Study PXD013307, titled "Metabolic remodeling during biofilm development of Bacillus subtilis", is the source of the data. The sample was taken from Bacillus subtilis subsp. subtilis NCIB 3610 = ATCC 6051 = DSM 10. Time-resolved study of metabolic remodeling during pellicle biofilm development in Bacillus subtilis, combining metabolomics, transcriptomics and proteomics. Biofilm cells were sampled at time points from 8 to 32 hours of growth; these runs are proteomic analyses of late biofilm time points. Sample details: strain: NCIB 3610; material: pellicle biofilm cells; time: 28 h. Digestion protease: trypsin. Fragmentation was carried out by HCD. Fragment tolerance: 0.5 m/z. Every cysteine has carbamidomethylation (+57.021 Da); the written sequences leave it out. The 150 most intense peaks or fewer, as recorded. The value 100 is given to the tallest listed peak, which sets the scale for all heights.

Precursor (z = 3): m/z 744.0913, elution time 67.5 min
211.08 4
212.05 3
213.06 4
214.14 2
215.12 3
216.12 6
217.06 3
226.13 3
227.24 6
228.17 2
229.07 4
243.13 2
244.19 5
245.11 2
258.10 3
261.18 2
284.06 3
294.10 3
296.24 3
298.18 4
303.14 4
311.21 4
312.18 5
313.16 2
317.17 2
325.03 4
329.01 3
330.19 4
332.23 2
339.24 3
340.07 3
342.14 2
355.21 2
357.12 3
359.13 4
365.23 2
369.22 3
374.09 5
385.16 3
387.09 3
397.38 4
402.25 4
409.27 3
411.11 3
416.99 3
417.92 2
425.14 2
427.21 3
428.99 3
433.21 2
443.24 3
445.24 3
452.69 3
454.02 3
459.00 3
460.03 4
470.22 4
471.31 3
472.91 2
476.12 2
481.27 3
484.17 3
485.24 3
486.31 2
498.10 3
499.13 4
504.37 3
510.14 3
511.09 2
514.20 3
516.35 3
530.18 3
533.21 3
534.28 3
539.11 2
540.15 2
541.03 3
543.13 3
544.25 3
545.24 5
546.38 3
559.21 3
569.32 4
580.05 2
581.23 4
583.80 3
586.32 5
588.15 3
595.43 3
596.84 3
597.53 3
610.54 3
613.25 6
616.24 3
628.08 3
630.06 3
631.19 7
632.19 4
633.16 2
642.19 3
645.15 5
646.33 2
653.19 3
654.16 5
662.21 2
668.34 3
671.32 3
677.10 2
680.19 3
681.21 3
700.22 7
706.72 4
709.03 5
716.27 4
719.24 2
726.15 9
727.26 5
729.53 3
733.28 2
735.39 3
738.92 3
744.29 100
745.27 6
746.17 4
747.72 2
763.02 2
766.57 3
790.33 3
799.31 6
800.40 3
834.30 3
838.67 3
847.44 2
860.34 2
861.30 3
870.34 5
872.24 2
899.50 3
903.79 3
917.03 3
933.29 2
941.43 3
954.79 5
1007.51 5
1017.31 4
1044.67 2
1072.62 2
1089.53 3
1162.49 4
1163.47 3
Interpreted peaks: 303.14 = y2 +RK, 402.25 = y3 +V, 533.21 = y4 +M, 860.34 = y7 +DLV, 211.08 = b2 +LP, 425.14 = b4 +LT, 653.19 = b6 +LD, 385.16 = y3-NH3, 296.24 = a3
Rank 1: LPLTLDLLGASEFDLVMVRK
Confidence: 0.90
Modified residues: none
Calculated monoisotopic mass: 2229.2443 Da
Backbone bonds with an ion: 7 of 19
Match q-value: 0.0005
Species: Bacillus subtilis
Neutral mass: 2229.252 Da